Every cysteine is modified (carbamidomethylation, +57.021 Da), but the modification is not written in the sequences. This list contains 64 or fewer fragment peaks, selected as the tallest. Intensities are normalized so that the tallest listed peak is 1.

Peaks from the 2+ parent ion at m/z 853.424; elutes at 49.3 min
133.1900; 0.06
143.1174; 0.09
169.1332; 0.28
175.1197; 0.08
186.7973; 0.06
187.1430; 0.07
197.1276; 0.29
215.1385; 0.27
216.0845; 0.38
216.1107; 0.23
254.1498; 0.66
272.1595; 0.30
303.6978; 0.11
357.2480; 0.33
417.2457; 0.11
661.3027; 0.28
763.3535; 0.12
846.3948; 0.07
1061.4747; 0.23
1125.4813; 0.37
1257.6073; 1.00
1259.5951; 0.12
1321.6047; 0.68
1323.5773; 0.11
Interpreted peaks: 175.1197 y1 +R, 417.2457 y3 +IE, 763.3535 y7, 1125.4813 y10 +SQM[Oxidation], 1321.6047 y12 +PV, 661.3027 y12++, 215.1385 b2 +LT, 272.1595 b3 +G, 846.3948 y8-CH4SO, 1257.6073 y12-CH4SO, 197.1276 b2-H2O, 254.1498 b3-H2O, 187.1430 a2
Leading candidate: LTGIPVSQM[Oxidation]GSSDIER
Match probability: 90%
PTMs: oxidation on M9
Elemental formula: C70H120N20O27S
Intensity explained: 68%
Cleavages seen: 7 of 15
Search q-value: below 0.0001
Source protein: ATP-dependent Clp protease ATP-binding subunit (IGS65_003420, A0AAX1K4C1)
Position in protein: 391-406
Residues whose order the peaks leave open: L1-T2, P5-V6, S7-M9, G10-D13, I14-E15

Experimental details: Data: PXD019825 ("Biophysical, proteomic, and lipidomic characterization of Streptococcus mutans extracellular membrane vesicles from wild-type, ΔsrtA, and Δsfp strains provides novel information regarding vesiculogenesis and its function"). The sample was obtained from Streptococcus mutans serotype C. Experimental condition: material: cytoplasmic membrane; medium: Terleckyj defined medium; genotype: srtA deletion. Digested with trypsin. Instrument = Q Exactive HF.